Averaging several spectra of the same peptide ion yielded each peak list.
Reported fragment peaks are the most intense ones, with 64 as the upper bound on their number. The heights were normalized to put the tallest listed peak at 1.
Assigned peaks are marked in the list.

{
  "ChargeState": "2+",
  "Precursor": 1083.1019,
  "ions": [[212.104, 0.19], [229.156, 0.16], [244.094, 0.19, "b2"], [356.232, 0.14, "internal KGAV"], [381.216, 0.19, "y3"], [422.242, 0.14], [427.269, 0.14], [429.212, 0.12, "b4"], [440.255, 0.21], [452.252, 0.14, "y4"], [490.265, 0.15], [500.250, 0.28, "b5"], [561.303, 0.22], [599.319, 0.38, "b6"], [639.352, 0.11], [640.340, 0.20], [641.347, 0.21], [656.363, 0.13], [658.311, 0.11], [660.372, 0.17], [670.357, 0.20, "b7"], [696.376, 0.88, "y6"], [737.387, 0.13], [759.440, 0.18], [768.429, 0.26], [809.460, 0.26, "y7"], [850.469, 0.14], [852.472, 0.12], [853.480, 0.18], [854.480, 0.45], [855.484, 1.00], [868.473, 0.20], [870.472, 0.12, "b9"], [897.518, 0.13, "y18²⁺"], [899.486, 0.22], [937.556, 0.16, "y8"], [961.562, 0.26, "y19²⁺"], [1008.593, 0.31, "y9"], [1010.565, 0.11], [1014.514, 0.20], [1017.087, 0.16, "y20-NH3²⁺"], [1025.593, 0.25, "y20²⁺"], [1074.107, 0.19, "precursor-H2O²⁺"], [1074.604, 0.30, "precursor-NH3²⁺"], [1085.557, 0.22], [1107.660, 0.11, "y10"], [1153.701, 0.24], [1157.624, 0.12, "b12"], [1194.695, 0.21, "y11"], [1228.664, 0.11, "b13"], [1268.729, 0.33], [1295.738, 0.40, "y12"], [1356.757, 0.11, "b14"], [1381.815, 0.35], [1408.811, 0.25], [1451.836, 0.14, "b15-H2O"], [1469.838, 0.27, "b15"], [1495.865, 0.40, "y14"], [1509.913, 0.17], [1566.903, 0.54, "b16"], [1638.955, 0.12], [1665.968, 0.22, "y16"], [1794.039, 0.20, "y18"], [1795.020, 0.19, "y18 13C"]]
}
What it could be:
1. DQKGAVASLTSVAKLPFAYAK: near certain
Mods: none
Elemental formula: C99H161N25O29
Calculated mass: 2164.1892 Da
Share of listed intensity explained: 52%
Bonds covered: 17 of 20
Protein's organism: Escherichia coli
Residues the ladder does not order: S8-L9, Y19-K21

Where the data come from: Material from Escherichia coli was analysed. Spectra were acquired by HCD fragmentation.